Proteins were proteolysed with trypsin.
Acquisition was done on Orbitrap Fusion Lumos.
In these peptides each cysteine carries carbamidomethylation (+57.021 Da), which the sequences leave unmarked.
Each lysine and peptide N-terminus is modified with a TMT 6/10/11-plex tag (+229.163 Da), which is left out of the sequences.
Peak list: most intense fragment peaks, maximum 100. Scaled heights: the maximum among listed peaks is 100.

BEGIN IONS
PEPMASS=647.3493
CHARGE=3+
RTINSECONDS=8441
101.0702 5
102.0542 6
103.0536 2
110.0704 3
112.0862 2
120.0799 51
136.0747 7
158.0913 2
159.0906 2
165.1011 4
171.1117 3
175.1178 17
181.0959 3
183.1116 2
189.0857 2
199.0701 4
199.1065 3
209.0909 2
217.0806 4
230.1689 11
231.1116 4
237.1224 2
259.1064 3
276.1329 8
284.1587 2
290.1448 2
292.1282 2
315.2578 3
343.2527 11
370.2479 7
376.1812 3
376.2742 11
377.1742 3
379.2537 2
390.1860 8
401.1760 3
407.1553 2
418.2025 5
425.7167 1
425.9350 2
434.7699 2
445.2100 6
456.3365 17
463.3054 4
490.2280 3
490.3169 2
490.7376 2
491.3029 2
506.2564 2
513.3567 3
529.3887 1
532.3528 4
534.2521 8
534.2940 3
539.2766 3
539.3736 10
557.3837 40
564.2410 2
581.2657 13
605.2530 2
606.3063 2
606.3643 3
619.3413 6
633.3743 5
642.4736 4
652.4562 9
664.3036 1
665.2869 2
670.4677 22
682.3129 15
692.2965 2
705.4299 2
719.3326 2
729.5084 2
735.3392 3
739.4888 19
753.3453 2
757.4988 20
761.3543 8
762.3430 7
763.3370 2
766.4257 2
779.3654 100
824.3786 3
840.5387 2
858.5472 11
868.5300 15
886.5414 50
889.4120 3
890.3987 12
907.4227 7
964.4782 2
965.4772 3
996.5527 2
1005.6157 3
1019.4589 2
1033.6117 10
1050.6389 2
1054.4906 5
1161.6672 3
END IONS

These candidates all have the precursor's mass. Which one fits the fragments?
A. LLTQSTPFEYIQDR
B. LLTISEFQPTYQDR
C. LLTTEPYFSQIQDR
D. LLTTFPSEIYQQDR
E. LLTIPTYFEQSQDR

B fits best. Matched ions (b and y): 7 for A, 17 for B, 6 for C, 6 for D and 8 for E.

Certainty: firm, 99%
Annotation: 101.0702 (immonium Q), 102.0542 (immonium E), 112.0862 (immonium R-NH3), 120.0799 (immonium F), 136.0747 (immonium Y), 158.0913 (y1-NH3), 171.1117 (PT-CO internal), 175.1178 (y1), 181.0959 (PT-H2O internal), 189.0857 (SE-CO internal), 199.0701 (SE-H2O internal), 199.1065 (PT internal), 217.0806 (SE internal), 230.1689 (cleaved tag), 276.1329 (FQ internal), 290.1448 (y2), 292.1282 (YQ internal), 315.2578 (a1), 343.2527 (b1), 390.1860 (y6 2+), 401.1760 (y3-NH3), 407.1553 (YQD internal), 418.2025 (y3), 445.2100 (y7-H2O 2+), 456.3365 (b2), 490.2280 (QPTY internal), 529.3887 (a3), 539.3736 (b3-H2O), 557.3837 (b3), 564.2410 (y4-NH3), 581.2657 (y4), 605.2530 (PTYQD internal), 642.4736 (a4), 652.4562 (b4-H2O), 664.3036 (y5-H2O), 665.2869 (y5-NH3), 670.4677 (b4), 682.3129 (y5), 729.5084 (a5), 739.4888 (b5-H2O), 757.4988 (b5), 761.3543 (y6-H2O), 762.3430 (y6-NH3), 779.3654 (y6), 858.5472 (a6), 868.5300 (b6-H2O), 886.5414 (b6), 889.4120 (y7-H2O), 890.3987 (y7-NH3), 907.4227 (y7), 1005.6157 (a7), 1033.6117 (b7), 1054.4906 (y8), 1161.6672 (b8)